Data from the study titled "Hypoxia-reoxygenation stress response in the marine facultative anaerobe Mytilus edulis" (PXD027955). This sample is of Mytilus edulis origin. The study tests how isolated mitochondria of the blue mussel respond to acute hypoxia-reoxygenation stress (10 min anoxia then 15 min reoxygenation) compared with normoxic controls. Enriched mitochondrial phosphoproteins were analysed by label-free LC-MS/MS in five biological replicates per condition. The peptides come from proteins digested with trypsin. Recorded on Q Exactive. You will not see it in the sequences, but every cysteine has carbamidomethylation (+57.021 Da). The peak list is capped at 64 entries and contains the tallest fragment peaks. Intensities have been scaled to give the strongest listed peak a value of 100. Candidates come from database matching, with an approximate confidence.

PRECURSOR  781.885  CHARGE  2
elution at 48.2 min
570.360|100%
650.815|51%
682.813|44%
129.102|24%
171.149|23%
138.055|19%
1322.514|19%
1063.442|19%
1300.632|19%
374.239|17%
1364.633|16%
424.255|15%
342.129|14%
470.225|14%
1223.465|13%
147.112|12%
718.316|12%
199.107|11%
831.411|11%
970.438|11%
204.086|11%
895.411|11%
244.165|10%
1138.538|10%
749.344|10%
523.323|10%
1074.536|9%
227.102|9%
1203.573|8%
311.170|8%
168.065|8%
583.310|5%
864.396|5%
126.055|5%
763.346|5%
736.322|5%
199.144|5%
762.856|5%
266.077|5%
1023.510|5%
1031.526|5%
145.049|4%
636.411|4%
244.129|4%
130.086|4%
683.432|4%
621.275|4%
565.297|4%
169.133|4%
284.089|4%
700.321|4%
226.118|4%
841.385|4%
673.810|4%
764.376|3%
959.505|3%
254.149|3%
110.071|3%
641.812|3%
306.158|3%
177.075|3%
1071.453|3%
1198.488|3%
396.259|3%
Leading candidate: VVPEDKLEEETM[+15.9949]K
Estimated probability: 0.90
Matched intensity: 38%
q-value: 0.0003
Measured neutral mass: 1561.755 Da
Ions assigned:
m/z 129.102: y1-H2O
m/z 130.086: y1-NH3
m/z 147.112: y1
m/z 171.149: a2
m/z 199.144: b2
m/z 650.815: y11-CH4SO++
m/z 673.810: y11-H2O++
m/z 682.813: y11++
m/z 700.321: b12-NH3++
m/z 831.411: y7-CH4SO
m/z 895.411: y7
m/z 959.505: y8-CH4SO
m/z 1023.510: y8
m/z 1074.536: y9-CH4SO
m/z 1138.538: y9
m/z 1203.573: y10-CH4SO
m/z 1300.632: y11-CH4SO
m/z 1364.633: y11